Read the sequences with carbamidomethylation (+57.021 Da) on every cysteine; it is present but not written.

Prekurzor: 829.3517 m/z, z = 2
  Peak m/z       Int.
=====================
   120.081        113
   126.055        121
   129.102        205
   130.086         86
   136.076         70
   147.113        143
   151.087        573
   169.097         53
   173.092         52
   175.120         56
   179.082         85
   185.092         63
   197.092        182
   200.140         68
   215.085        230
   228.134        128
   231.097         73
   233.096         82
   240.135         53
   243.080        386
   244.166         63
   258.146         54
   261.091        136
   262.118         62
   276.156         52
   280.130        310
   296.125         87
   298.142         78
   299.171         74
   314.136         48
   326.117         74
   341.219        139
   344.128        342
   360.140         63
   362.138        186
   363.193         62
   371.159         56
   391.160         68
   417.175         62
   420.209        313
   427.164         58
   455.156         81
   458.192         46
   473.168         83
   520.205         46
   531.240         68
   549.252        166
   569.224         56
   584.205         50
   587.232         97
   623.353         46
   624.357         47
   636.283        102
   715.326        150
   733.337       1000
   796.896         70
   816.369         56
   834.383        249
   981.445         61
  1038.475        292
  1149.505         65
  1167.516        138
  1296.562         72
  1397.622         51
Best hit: (ac)-M(ox)ATEEGFTPSEGSEK
Reliability: 0.85
Other possibilities: something unlisted (0.15)
Modified residues: acetylation on the N-terminus and oxidation on M1; Calculated mass: 1656.6825 Da; Backbone bonds with an ion: 12 of 14; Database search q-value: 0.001; Taxon: Treponema denticola; Observed mass: 1656.689 Da
Peak assignments: 733.337 is y7, 243.080 is b2-18, 344.128 is b3-18, 420.209 is y4, 1038.475 is y10, 834.383 is y8, 129.102 is y1-18, 362.138 is b3, 197.092 is b2-64, 549.252 is y5, 715.326 is y7-18, 147.113 is y1, 1167.516 is y11, 261.091 is b2, 120.081 is F immonium, 636.283 is y6, 587.232 is int PSEGSE, 296.125 is int PSE-18, 130.086 is y1-17, 473.168 is b4-18, 233.096 is a2, 298.142 is b3-64, 231.097 is int TE, 1296.562 is y12, 531.240 is y5-18, 1149.505 is y11-18, 185.092 is int PS, 360.140 is int TEE, 981.445 is y9, 371.159 is int PSEG, 816.369 is y8-18, 258.146 is y2-18, 173.092 is int AT, 276.156 is y2, 314.136 is int PSE, 458.192 is int PSEGS

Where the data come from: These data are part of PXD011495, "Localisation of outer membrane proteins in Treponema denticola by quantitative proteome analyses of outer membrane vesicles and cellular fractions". The sample was obtained from Treponema denticola ATCC 35405. Sample details: strain: ATCC 35405. The proteins had been digested by trypsin. Tandem mass spectra were obtained on Q Exactive by means of HCD fragmentation.